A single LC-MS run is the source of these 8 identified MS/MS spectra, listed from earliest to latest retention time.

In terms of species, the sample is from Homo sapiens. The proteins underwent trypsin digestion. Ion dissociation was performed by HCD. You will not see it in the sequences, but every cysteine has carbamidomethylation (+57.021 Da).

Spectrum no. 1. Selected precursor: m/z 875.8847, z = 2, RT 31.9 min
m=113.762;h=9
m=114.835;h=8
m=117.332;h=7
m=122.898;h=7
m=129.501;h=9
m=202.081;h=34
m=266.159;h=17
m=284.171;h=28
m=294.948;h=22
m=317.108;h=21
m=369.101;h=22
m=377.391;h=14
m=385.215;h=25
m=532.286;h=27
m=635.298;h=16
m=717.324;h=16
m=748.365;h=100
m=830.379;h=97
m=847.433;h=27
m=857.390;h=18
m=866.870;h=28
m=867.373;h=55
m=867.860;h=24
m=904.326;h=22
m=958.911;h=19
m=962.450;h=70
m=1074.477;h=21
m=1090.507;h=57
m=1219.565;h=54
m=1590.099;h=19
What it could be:
1. SNDSQQQDVSEFTHK isolated at M+1 0.85
Fragment ions: {"284.17": "y2", "385.22": "y3", "532.29": "y4", "748.37": "y6", "847.43": "y7", "962.45": "y8", "1090.51": "y9", "717.32": "y12(2+)", "202.08": "b2", "317.11": "b3", "266.16": "y2-H2O", "866.87": "parent-NH3(2+)", "867.37": "parent-NH3(2+) M+1"}

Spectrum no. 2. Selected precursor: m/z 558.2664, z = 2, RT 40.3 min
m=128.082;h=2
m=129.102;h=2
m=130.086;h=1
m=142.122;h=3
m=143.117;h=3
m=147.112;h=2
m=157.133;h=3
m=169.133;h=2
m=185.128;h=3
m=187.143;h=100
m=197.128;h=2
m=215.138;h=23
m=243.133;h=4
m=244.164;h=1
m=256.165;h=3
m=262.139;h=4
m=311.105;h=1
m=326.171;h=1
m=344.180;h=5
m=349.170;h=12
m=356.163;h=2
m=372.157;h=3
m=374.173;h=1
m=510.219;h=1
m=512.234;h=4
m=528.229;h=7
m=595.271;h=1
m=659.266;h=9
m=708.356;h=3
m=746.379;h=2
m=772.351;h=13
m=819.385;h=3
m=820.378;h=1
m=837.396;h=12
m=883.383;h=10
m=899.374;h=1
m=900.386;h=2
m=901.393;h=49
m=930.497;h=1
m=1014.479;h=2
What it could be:
1. TIELM[+15.9949]YSDK 0.99
Fragment ions: {"147.11": "y1", "262.14": "y2", "349.17": "y3", "512.23": "y4", "659.27": "y5", "772.35": "y6", "901.39": "y7", "1014.48": "y8", "215.14": "b2", "344.18": "b3", "129.10": "y1-H2O", "130.09": "y1-NH3", "595.27": "y5-CH4SO", "708.36": "y6-CH4SO", "837.40": "y7-CH4SO", "883.38": "y7-H2O", "197.13": "b2-H2O", "326.17": "b3-H2O", "187.14": "a2", "243.13": "internal-IE", "311.11": "internal-M[+15.9949]Y"}

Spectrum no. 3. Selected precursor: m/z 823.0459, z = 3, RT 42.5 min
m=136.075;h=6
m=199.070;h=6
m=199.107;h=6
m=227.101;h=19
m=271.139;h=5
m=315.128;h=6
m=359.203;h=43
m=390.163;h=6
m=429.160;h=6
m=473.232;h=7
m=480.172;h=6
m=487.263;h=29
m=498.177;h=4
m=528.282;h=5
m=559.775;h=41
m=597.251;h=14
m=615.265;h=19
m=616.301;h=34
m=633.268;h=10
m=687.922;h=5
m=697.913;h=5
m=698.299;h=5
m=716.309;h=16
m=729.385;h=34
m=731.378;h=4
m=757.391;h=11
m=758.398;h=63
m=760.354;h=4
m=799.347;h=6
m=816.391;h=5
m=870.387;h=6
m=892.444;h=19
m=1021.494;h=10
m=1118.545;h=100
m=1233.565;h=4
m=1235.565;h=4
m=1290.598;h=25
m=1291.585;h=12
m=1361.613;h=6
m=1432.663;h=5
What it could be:
1. ESETSVTTAQAAGDPEYLEQPSR isolated at M+1 0.90
Fragment ions: {"359.20": "y3", "487.26": "y4", "616.30": "y5", "729.39": "y6", "892.44": "y7", "1021.49": "y8", "1118.55": "y9", "559.78": "y9(2+)", "1290.60": "y11", "1361.61": "y12", "1432.66": "y13", "816.39": "y15(2+)", "633.27": "b6", "1233.57": "b13", "199.07": "b2-H2O", "429.16": "b4-H2O", "615.27": "b6-H2O", "716.31": "b7-H2O", "199.11": "internal-PE-CO", "227.10": "internal-PE", "271.14": "internal-AQA", "315.13": "internal-AAGD", "390.16": "internal-PEY", "760.35": "internal-PEYLEQ", "136.08": "Y immonium"}

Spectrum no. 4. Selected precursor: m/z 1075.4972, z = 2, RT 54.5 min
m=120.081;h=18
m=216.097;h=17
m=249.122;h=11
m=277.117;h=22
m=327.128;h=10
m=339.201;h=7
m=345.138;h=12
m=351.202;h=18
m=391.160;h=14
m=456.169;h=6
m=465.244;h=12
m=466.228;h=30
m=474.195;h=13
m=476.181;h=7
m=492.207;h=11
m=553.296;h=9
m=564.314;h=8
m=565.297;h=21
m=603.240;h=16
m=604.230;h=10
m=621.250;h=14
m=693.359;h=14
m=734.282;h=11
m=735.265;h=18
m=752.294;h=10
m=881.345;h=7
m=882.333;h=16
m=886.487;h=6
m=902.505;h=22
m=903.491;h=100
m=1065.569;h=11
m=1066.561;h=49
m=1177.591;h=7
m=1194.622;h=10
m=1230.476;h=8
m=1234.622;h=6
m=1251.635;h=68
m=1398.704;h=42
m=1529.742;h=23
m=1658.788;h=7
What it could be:
1. FENTEMFGQYPLQVN[+0.9840]GFK 0.98
Fragment ions: {"351.20": "y3", "466.23": "y4", "565.30": "y5", "693.36": "y6", "903.49": "y8", "1066.56": "y9", "1194.62": "y10", "1251.64": "y11", "1398.70": "y12", "1529.74": "y13", "1658.79": "y14", "277.12": "b2", "391.16": "b3", "492.21": "b4", "621.25": "b5", "752.29": "b6", "1177.59": "y10-NH3", "474.20": "b4-H2O", "603.24": "b5-H2O", "734.28": "b6-H2O", "735.27": "b6-NH3", "881.35": "b7-H2O", "882.33": "b7-NH3", "1230.48": "b10-NH3", "249.12": "a2", "216.10": "internal-NT", "327.13": "internal-ENT-H2O", "339.20": "internal-PLQ", "345.14": "internal-ENT", "476.18": "internal-NTEM", "553.30": "internal-PLQVN[+0.9840]", "120.08": "F immonium"}

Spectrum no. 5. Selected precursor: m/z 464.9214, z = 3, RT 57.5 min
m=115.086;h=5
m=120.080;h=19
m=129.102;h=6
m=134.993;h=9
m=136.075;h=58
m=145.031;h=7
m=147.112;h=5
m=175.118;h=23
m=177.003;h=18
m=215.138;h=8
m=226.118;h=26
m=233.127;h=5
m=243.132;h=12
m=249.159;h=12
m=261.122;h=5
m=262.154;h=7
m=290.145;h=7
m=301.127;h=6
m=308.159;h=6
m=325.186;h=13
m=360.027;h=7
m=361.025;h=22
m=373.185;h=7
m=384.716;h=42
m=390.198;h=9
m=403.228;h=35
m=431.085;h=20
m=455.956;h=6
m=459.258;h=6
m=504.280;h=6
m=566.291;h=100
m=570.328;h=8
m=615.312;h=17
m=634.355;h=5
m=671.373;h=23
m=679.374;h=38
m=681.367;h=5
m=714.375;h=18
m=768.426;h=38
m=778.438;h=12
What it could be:
1. LEFPQVLYLDR 0.99
Fragment ions: {"175.12": "y1", "290.15": "y2", "403.23": "y3", "566.29": "y4", "679.37": "y5", "778.44": "y6", "243.13": "b2", "390.20": "b3", "615.31": "b5", "714.38": "b6", "215.14": "a2", "226.12": "internal-PQ", "325.19": "internal-PQV", "373.19": "internal-FPQ", "504.28": "internal-QVLY", "120.08": "F immonium", "136.08": "Y immonium"}

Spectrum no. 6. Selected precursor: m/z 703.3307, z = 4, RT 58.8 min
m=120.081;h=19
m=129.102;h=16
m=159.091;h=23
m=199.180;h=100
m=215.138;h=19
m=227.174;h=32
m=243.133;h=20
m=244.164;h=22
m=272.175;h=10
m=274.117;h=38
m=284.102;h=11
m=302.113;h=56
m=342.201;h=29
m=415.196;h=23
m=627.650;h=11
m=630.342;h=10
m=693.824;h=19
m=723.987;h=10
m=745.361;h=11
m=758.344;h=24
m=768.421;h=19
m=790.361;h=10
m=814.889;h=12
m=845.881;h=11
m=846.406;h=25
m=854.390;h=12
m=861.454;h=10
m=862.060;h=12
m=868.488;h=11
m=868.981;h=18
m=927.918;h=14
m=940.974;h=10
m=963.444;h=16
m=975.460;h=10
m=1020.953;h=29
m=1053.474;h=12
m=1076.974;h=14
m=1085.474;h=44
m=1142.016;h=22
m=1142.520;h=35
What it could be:
1. LLDWLEDAFQM[+15.9949]KAEEETDEEKPK 0.99
Fragment ions: {"244.16": "y2", "630.34": "y5", "745.36": "y6", "846.41": "y7", "975.46": "y8", "790.36": "y13(2+)", "854.39": "y14(2+)", "927.92": "y15(2+)", "963.44": "y16(2+)", "1020.95": "y17(2+)", "1085.47": "y18(2+)", "723.99": "y18(3+)", "1142.02": "y19(2+)", "227.17": "b2", "342.20": "b3", "129.10": "y1-H2O", "415.20": "y7-NH3(2+)", "845.88": "y14-NH3(2+)", "1053.47": "y18-CH4SO(2+)", "1076.97": "y18-NH3(2+)", "199.18": "a2", "215.14": "internal-LE-CO", "243.13": "internal-LE", "274.12": "internal-DW-CO", "302.11": "internal-DW", "120.08": "F immonium", "159.09": "W immonium", "1142.52": "y19(2+) M+1"}

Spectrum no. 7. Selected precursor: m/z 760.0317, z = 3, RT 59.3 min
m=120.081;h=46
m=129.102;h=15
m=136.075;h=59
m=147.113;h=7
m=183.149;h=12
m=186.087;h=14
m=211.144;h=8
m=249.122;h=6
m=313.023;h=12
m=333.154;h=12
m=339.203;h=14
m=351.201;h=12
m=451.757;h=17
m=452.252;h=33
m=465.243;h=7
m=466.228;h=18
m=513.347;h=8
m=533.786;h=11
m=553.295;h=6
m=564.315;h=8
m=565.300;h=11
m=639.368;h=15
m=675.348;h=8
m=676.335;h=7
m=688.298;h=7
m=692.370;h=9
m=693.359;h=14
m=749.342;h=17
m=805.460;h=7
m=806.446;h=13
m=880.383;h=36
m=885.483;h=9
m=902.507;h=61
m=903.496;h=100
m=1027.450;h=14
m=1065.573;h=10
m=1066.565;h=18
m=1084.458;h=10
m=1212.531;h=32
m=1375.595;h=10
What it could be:
1. KFENTEMFGQYPLQVN[+0.9840]GFK 0.95
Fragment ions: {"147.11": "y1", "351.20": "y3", "466.23": "y4", "565.30": "y5", "693.36": "y6", "806.45": "y7", "903.50": "y8", "452.25": "y8(2+)", "1066.57": "y9", "533.79": "y9(2+)", "749.34": "b6", "880.38": "b7", "1027.45": "b8", "1084.46": "b9", "1212.53": "b10", "1375.60": "b11", "688.30": "b11(2+)", "129.10": "y1-H2O", "676.34": "y6-NH3", "183.15": "internal-PL-CO", "186.09": "internal-GQ", "211.14": "internal-PL", "333.15": "internal-FGQ", "339.20": "internal-PLQ", "553.30": "internal-PLQVN[+0.9840]", "120.08": "F immonium", "136.08": "Y immonium"}

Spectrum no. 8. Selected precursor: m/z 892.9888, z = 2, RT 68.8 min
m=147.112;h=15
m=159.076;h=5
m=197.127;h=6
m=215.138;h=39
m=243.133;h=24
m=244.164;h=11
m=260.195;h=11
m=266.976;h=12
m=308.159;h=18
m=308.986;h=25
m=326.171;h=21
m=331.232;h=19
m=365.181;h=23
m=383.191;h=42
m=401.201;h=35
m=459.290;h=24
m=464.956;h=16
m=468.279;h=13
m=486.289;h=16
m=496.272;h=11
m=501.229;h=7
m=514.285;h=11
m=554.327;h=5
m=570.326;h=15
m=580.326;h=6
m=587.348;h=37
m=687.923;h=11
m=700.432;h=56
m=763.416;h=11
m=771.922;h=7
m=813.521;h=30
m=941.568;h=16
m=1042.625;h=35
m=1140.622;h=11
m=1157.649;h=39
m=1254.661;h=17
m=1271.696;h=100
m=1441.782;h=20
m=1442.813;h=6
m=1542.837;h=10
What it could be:
1. EITGINDTQILQQALK 0.99
Fragment ions: {"147.11": "y1", "260.20": "y2", "331.23": "y3", "459.29": "y4", "587.35": "y5", "700.43": "y6", "813.52": "y7", "941.57": "y8", "1042.63": "y9", "1157.65": "y10", "1271.70": "y11", "1441.78": "y13", "1542.84": "y14", "771.92": "y14(2+)", "243.13": "b2", "401.20": "b4", "514.29": "b5", "570.33": "y5-NH3", "1140.62": "y10-NH3", "1254.66": "y11-NH3", "763.42": "y14-NH3(2+)", "326.17": "b3-H2O", "383.19": "b4-H2O", "496.27": "b5-H2O", "215.14": "a2", "486.29": "a5", "159.08": "internal-TG"}